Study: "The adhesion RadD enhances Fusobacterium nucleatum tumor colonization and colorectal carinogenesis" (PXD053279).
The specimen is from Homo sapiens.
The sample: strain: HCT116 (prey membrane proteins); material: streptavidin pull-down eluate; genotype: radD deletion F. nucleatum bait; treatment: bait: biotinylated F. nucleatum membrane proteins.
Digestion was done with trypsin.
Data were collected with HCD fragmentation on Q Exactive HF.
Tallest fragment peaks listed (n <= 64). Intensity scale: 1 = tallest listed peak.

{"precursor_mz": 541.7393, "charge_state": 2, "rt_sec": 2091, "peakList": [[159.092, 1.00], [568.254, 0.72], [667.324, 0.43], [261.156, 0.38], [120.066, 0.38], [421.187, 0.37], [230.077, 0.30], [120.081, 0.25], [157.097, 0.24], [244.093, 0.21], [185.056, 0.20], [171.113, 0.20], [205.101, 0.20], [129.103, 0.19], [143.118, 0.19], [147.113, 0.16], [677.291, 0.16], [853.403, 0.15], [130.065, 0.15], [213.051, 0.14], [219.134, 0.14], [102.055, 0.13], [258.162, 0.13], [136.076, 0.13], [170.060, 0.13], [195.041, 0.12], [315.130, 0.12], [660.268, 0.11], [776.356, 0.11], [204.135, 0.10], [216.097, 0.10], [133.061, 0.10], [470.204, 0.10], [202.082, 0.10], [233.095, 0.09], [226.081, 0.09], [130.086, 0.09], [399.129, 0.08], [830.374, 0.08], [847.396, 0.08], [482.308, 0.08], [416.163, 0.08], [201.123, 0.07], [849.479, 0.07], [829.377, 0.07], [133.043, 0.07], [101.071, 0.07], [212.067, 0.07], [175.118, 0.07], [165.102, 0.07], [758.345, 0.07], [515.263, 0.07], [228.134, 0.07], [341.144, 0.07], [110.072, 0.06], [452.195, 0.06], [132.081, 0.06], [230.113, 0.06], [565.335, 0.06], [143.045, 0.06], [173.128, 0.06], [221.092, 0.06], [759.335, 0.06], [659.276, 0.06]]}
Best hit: DNWVFC[+57.0215]GGK
Probability correct: 99%
Mods: carbamidomethylation on C6 | Elemental formula: C48H67N13O14S | Monoisotopic mass: 1081.4651 Da | Error: -1.0 ppm | Explained intensity: 48% | Backbone bonds with an ion: 7 of 8 | Protein match: Protein FAM3C (FAM3C, Q92520) | Measured neutral mass: 1081.464 Da | Order not fixed by the main ion series: D1-N2
Annotation: y1 147.113; y2 204.135; y3 261.156; y4 421.187; y5 568.254; y6 667.324; y7 853.403; b2 230.077; y1-H2O 129.103; y1-NH3 130.086; b2-H2O 212.067; b2-NH3 213.051; b3-NH3 399.129; a2 202.082; immonium F 120.081; immonium C(cam) 133.043; immonium W 159.092